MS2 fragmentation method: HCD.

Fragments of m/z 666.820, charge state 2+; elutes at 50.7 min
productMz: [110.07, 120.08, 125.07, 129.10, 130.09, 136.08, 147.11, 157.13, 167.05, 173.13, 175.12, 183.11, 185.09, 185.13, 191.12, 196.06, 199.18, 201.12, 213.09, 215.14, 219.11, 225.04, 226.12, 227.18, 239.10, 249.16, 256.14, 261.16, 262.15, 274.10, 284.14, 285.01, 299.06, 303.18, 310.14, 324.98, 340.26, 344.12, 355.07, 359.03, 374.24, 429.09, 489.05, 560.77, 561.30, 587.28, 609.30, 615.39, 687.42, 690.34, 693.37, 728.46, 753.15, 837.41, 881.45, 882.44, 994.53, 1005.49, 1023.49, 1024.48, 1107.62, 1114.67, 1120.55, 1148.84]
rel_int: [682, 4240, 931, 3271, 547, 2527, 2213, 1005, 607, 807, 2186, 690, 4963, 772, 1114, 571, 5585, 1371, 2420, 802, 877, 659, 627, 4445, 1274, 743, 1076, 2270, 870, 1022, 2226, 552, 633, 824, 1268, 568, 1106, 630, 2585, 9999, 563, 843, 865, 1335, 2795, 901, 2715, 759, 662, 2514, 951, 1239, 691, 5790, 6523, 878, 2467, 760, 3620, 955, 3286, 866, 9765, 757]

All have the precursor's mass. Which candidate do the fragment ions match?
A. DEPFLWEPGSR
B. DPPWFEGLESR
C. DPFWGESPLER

B (DPPWFEGLESR). Matching the b and y ions to the spectrum gives 3 for A, 11 for B and 5 for C.

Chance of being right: 0.90
Identified fragments: y(9) at 1120.55 | y(7) at 837.41 | a(2) at 185.09 | F immonium at 120.08 | y(8) at 1023.49 | y(5) at 561.30 | y(10)(2+) at 609.30 | y(6) at 690.34 | b(2) at 213.09 | y(1) at 175.12 | y(9)(2+) at 560.77 | b(3) at 310.14 | y(2) at 262.15 | y(8)-H2O at 1005.49